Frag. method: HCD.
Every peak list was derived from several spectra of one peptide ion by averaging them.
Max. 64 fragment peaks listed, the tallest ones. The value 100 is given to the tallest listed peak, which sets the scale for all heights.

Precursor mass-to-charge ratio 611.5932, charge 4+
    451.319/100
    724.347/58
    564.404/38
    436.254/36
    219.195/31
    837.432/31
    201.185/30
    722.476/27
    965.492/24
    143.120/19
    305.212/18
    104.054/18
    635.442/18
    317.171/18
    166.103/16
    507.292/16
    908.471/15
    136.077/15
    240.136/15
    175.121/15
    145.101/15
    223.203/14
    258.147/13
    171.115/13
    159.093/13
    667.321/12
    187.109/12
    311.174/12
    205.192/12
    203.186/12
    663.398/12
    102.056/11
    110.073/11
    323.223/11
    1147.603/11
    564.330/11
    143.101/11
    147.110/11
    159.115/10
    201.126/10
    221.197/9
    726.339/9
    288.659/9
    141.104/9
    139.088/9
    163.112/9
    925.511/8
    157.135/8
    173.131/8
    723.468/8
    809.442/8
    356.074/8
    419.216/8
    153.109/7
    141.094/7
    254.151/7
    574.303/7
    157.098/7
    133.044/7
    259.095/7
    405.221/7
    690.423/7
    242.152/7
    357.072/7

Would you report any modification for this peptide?
Yes, report an iTRAQ 8-plex tag on the N-terminus, carbamidomethylation on C3 and an iTRAQ 8-plex tag on K19.

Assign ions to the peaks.
y1 +K[+304.2054] 451.319
y2 +I 564.404
y3 +A 635.442
y4 +S 722.476
b1 +[+304.2054]-M 436.254
b2 +A 507.292
b3 +C[+57.0215] 667.321
b4 +G 724.347
b5 +I 837.432
b6 +A 908.471
b7 +G 965.492
b9-H2O 1147.603
a5 809.442
internal GI-CO 143.120
internal SV-CO 159.115
internal GI 171.115
internal LS-CO 173.131
internal SV 187.109
internal LS 201.126
internal GLS-H2O 240.136
internal GIA 242.152
internal GLS 258.147
imm. M 104.054
imm. C(cam) 133.044
intact tag 305.212
y4 iso1 723.468

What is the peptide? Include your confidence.
[+304.2054]-MAC[+57.0215]GIAGLSVAADSLSAIK[+304.2054] - confident

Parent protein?
Formate acetyltransferase 1 (pflB, P09373), residues 523 to 541.

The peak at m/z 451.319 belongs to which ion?
Ion: y1. m/z: 451.319. Corresponds to the last residue (K), charge 1+.